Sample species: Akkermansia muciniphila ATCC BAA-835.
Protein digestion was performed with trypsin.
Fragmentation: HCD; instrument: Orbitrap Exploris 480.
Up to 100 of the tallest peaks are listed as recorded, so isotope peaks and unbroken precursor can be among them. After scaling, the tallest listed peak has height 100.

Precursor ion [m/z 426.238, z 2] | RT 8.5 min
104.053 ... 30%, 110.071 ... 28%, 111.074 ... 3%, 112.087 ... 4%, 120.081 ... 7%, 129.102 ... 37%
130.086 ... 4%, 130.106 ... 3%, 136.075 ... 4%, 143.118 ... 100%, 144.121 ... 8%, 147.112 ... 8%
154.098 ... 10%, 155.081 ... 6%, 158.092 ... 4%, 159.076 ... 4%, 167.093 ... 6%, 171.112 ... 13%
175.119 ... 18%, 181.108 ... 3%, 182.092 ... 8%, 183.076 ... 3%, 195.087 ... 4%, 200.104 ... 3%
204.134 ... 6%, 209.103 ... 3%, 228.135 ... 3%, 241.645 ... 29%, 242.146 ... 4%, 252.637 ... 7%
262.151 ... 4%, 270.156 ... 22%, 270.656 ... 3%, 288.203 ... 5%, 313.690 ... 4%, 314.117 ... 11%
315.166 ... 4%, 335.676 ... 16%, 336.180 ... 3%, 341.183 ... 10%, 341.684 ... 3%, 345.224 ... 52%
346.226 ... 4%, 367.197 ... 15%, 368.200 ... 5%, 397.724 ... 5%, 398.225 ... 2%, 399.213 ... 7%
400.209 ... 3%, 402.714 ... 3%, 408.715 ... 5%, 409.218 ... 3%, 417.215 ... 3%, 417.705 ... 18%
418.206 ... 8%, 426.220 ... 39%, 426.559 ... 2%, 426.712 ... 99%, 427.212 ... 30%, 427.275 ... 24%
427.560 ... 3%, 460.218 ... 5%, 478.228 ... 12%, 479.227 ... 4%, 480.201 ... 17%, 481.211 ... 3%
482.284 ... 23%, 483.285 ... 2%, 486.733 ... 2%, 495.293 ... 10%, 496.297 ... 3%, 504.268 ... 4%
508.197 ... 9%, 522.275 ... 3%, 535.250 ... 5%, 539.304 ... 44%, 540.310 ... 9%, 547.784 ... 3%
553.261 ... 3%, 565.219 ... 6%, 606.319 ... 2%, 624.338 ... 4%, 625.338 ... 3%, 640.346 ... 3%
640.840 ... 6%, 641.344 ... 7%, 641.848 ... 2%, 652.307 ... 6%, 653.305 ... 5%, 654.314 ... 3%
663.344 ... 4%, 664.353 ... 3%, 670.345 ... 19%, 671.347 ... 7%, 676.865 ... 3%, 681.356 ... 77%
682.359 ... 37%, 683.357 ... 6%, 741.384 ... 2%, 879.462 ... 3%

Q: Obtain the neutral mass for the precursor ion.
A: That works out to 850.461 Da: (m/z − 1.00728) × 2.

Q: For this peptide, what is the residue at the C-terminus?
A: Lysine, written K.

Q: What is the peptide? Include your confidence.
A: GIGEKYGK
ID confidence: 0.99
Alternatives: none close

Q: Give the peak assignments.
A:
y1-H2O+: 129.102
y1-NH3+: 130.086
y1-H2O+ 13C: 130.106
Y immonium: 136.075
a2+: 143.118
a2+ 13C: 144.121
y1+: 147.112
b2+: 171.112
y2+: 204.134
b3+: 228.135
int(GEK): 315.166
y6++: 341.183
y6++ 13C: 341.684
y3+: 367.197
y3+ 13C: 368.200
y7++: 397.724
y7++ 13C: 398.225
int(GEKY): 478.228
int(GEKY) 13C: 479.227
y4+: 495.293
y4+ 13C: 496.297
y5-H2O+: 606.319
y5+: 624.338
y5+ 13C: 625.338
y6-H2O+: 663.344
y6-H2O+ 13C: 664.353
y6+: 681.356
y6+ 13C: 682.359
y6+ 13C2: 683.357

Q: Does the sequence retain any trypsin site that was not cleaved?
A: 1 left uncut: after K5.

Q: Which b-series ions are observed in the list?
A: b2 and b3.